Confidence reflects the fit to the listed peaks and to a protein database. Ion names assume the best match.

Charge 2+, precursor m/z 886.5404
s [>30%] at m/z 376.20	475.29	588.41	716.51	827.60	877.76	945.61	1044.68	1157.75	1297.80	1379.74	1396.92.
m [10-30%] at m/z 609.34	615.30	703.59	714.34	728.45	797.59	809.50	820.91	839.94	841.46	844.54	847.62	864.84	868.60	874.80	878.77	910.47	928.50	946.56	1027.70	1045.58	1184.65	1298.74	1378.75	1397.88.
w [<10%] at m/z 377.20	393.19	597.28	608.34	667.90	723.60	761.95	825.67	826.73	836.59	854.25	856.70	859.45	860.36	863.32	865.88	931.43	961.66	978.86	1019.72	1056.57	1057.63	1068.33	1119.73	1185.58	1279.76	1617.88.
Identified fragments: 376.20 [y1 +K(+229.16)]; 475.29 [y2 +V]; 588.41 [y3 +L]; 716.51 [y4 +Q]; 844.54 [y5 +Q]; 945.61 [y6 +T]; 1044.68 [y7 +V]; 1157.75 [y8 +L]; 615.30 [b6]; 728.45 [b7 +L]; 827.60 [b8 +V]; 928.50 [b9 +T]; 1056.57 [b10 +Q]; 1184.65 [b11 +Q]; 1297.80 [b12 +L]; 1396.92 [b13 +V]; 1027.70 [y7-17]; 597.28 [b6-18]; 809.50 [b8-18]; 910.47 [b9-18]; 1279.76 [b12-18]; 1378.75 [b13-18]; 1379.74 [b13-17]; 877.76 [parent-18(2+)]; 377.20 [y1 iso1]; 946.56 [y6 iso1]; 1045.58 [y7 iso1]; 1185.58 [b11 iso1]; 1298.74 [b12 iso1]; 1397.88 [b13 iso1]
Sequence: ITSEALLVTQQLVK(+229.16)
Match confidence: high
Modifications: a TMT 6/10/11-plex tag on K14
Molecular formula: C77[13C]4H143N18[15N]O24
Calculated monoisotopic mass: 1771.0658 Da
Precursor mass error: +0.3 ppm
Share of listed intensity explained: 73%
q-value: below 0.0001
Taxon: Homo sapiens
Observed mass: 1771.066 Da
Order not fixed by the main ion series: I1-L6

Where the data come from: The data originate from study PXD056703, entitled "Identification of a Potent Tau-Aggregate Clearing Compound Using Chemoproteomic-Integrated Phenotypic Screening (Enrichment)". The specimen is from Homo sapiens. Sample conditions: strain: SH-SY5Y; material: cell lysate; extract: streptavidin enrichment of probe-labelled proteins. Cleaved with trypsin. Note that the data were acquired on Orbitrap Fusion Lumos with CID fragmentation. MS2 resolution: low (0.5 m/z tolerance).